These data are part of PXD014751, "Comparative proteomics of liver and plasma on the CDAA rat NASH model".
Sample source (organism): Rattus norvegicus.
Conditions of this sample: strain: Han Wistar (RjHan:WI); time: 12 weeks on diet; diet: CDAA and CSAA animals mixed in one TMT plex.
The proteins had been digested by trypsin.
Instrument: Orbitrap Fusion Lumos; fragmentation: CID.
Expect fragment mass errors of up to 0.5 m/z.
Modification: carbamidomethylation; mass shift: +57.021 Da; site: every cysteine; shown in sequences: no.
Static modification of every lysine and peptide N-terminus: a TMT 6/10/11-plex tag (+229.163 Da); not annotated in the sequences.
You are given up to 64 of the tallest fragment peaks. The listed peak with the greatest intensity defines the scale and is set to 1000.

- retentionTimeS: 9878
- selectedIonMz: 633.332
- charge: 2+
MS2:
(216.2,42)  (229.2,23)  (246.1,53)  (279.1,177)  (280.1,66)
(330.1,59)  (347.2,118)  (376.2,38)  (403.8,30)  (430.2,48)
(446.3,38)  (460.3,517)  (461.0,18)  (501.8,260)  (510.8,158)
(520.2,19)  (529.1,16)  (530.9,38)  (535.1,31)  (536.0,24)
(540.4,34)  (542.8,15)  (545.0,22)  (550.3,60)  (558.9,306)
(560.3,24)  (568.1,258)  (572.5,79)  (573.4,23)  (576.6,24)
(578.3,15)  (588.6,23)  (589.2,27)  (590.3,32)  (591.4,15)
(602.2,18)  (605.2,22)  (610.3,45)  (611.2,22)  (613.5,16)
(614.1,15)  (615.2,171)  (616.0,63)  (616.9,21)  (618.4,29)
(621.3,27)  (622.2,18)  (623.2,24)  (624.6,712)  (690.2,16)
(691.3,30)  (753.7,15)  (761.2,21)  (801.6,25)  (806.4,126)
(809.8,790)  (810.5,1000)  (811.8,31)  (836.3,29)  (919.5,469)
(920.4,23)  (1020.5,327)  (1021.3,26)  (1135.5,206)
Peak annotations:
| m/z | ion |
|---|---|
| 246.1 | y2 |
| 347.2 | y3 |
| 460.3 | y4 |
| 430.2 | b2 |
| 590.3 | b3 |
| 691.3 | b4 |
| 806.4 | b5 |
| 919.5 | b6 |
| 1020.5 | b7 |
| 229.2 | y2-NH3 |
| 330.1 | y3-NH3 |
| 624.6 | p-H2O++ |
| 591.4 | b3 isotope |
| 920.4 | b6 isotope |
| 1021.3 | b7 isotope |
Likeliest peptide: TVCTDITNL
Match confidence: 0.99
Mods: only the fixed ones
Share of listed intensity explained: 36%
Bond coverage: 6 of 8
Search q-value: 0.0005
Peptide ends: one end was not made by the enzyme
Stretches of unproven order: T1-V2, N8-L9